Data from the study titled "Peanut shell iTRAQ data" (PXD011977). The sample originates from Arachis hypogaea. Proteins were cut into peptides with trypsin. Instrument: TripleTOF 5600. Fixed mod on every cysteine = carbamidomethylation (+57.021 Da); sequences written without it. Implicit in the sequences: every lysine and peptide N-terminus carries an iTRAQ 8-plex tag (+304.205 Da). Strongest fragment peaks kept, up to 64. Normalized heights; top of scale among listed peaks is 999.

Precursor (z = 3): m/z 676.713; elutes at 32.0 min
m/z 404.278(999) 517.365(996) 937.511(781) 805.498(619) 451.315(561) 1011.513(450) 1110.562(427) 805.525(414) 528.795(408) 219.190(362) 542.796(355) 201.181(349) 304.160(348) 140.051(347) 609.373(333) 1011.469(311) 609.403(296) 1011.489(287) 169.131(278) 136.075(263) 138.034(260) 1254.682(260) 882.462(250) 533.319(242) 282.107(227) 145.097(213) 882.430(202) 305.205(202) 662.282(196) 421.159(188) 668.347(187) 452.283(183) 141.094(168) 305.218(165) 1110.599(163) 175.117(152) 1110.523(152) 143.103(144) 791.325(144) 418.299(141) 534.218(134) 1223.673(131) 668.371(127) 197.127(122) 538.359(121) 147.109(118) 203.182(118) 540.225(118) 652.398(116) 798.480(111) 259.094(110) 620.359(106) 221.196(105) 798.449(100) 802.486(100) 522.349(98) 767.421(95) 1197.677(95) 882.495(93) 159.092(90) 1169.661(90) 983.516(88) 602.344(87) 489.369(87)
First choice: FTDVDEVIPVSAK
Conf.: 99%
Modifications: only the fixed ones; Elemental formula: C78[13C]14H150N20[15N]2O28; Theoretical neutral mass: 2027.1400 Da; Matched intensity: 17%; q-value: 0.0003; Neutral mass: 2027.117 Da
Explained peaks: y1 at 451.32; y2 at 522.35; y5 at 805.50; b1 at 452.28; b3 at 668.35; b4 at 767.42; b5 at 882.46; b6 at 1011.49; b7 at 1110.56